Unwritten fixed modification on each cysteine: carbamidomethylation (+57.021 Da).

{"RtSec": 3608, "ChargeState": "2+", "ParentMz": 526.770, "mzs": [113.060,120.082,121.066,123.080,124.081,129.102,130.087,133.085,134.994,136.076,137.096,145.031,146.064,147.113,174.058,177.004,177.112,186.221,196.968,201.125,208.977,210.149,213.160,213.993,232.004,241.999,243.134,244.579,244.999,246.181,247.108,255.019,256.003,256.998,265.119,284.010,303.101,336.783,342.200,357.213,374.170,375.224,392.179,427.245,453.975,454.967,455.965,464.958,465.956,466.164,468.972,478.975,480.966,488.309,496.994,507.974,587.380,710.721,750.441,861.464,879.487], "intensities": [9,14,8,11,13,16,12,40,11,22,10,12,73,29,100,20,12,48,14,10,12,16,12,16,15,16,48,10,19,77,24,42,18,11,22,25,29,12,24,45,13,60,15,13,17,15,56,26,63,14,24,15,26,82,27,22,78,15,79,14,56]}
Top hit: (+42.01)-MEYVLEVK
ID confidence: 0.99
Modified residues: acetylation on the N-terminus | Chemical formula: C48H77N9O15S | Calculated monoisotopic mass: 1051.5260 Da | Matched intensity: 53% | Cleavages seen: 7 of 7 | Organism: Homo sapiens | Observed mass: 1051.525 Da | Stretches of unproven order: none
Assignments: y1-H2O at 129.102, y1-NH3 at 130.087, Imm-Y at 136.076, a1 at 146.064, y1 at 147.113, b1 at 174.058, int. VL at 213.160, int. LE at 243.134, y2 at 246.181, b2 at 303.101, int. VLE at 342.200, y3-H2O at 357.213, int. EYV-H2O at 374.170, y3 at 375.224, int. EYV at 392.179, b3 at 466.164, y4 at 488.309, y5 at 587.380, y6 at 750.441, y7-H2O at 861.464, y7 at 879.487

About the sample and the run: Organism(s): Homo sapiens. The protease here was trypsin. Peptides were fragmented with HCD.